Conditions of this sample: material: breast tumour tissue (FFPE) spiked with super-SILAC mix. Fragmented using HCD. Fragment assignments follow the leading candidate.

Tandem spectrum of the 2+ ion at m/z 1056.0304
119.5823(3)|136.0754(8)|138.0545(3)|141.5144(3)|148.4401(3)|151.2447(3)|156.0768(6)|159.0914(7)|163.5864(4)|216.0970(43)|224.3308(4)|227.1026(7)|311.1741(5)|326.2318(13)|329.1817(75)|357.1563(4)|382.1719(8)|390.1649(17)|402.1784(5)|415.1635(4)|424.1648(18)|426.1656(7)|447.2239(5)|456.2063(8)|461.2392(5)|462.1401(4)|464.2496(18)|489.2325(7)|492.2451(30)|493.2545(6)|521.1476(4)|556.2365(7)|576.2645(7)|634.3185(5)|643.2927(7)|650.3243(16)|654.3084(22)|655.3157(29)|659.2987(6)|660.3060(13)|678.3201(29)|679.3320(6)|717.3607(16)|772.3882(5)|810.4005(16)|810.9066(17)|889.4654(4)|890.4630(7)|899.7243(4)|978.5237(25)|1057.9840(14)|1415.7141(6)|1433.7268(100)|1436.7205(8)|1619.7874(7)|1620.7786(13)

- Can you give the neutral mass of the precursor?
  Take the m/z, subtract 1.00728, multiply what remains by 2, and you get 2110.046 Da.

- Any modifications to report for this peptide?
  None to report.

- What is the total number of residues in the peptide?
  19 residues.

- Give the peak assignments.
  156.0768 is y1, 382.1719 is y3, 556.2365 is y5, 978.5237 is y9, 1433.7268 is y14, 717.3607 is y14^2, 810.4005 is y15^2, 216.0970 is b2, 329.1817 is b3, 492.2451 is b4, 678.3201 is b5, 1415.7141 is y14-H2O, 311.1741 is b3-H2O, 464.2496 is a4, 227.1026 is internal EP, 456.2063 is internal PGTAE, 136.0754 is imm Y, 159.0914 is imm W, 810.9066 is y15^2 13C

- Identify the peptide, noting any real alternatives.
  TNLYWPGTAEPLLVSSPEH (confident)